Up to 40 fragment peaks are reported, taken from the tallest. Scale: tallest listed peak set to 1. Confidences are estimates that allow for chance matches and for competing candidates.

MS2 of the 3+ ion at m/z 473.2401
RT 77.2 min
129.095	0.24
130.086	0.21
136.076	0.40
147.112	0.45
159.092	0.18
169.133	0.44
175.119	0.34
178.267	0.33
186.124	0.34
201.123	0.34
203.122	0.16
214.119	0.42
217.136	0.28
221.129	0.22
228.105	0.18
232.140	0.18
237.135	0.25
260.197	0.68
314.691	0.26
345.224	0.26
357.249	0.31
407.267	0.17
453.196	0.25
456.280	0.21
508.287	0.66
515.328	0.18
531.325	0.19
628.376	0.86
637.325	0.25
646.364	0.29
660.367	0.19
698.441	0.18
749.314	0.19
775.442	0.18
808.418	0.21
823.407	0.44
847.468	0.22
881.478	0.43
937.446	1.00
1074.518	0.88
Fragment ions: y1 at 175.119, y2 at 232.140, y3 at 345.224, y4 at 508.287, y5 at 637.325, y6 at 823.407, y7 at 937.446, y8 at 1074.518, a2 at 217.136, immonium Y at 136.076, immonium W at 159.092
Best match: LMVHNWEYLGR
Match confidence: confident
Theoretical neutral mass: 1416.6972 Da | Precursor mass error: +0.9 ppm | Share of listed intensity explained: 36% | Bonds covered: 8 of 10 | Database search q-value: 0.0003

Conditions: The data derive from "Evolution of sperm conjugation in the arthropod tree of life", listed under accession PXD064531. Recorded for this sample: organism: Cuerna striata; material: spermatostyles (pooled from several males); extract: SDS-PAGE gel slice, in-gel tryptic digest; fraction: gel slice 3. Peptides were generated by digestion with trypsin. The instrument used was Orbitrap Fusion Lumos.